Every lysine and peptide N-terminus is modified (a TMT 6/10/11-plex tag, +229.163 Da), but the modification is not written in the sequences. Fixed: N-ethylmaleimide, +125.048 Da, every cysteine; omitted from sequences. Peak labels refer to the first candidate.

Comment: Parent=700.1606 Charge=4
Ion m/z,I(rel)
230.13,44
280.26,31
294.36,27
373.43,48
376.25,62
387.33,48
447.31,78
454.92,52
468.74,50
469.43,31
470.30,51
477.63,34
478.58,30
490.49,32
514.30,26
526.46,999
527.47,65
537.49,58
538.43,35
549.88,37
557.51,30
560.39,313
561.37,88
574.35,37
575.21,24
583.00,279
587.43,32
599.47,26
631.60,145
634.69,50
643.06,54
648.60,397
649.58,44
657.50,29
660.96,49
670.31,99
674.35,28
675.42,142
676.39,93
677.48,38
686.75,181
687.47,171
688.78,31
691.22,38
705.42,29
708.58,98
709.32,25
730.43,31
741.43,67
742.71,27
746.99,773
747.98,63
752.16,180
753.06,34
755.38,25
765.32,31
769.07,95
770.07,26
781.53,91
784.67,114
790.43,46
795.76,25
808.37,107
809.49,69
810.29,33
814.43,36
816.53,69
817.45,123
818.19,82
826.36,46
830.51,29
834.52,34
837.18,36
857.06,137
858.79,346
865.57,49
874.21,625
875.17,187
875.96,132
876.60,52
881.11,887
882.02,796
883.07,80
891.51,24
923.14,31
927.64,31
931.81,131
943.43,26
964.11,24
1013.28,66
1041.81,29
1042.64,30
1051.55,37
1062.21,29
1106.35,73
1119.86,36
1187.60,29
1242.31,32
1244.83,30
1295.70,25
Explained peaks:
m/z 376.25: y1
m/z 447.31: y2
m/z 560.39: y3
m/z 675.42: y4
m/z 790.43: y5
m/z 631.60: y7^2+
m/z 752.16: y9^2+
m/z 874.21: y11^2+
m/z 931.81: y12^2+
m/z 587.43: b1
m/z 1051.55: b4
m/z 526.46: b4^2+
m/z 583.00: b5^2+
m/z 1295.70: b6
m/z 648.60: b6^2+
m/z 769.07: b8^2+
m/z 708.58: b11^3+
m/z 746.99: b12^3+
m/z 784.67: b13^3+
m/z 686.75: y8-H2O^2+ or y8-NH3^2+
m/z 808.37: b14^3+ or y10-H2O^2+
m/z 561.37: y3 iso1
Possible peptides:
1. KWYDLMIQNKDDLAK, 99%
Mods: only the fixed ones
Formula: C117[13C]16H213N25[15N]4O33S
Matched intensity: 46%
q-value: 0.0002
From protein: Succinate-semialdehyde dehydrogenase, mitochondrial (Aldh5a1, Q8BWF0)
Protein positions: 114-128
Species: Mus musculus
Stretches of unproven order: W2-Y3, I7-Q8, N9-K10

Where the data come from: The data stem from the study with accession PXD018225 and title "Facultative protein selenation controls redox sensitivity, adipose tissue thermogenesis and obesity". Material from Mus musculus was analysed. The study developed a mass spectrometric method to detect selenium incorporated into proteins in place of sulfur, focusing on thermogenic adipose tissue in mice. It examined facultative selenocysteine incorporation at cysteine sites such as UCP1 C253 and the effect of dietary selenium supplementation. The proteins were cleaved with trypsin. The fragmentation method was CID, and the measurements were made on LTQ Orbitrap Velos. Fragment tolerance: 0.5 m/z.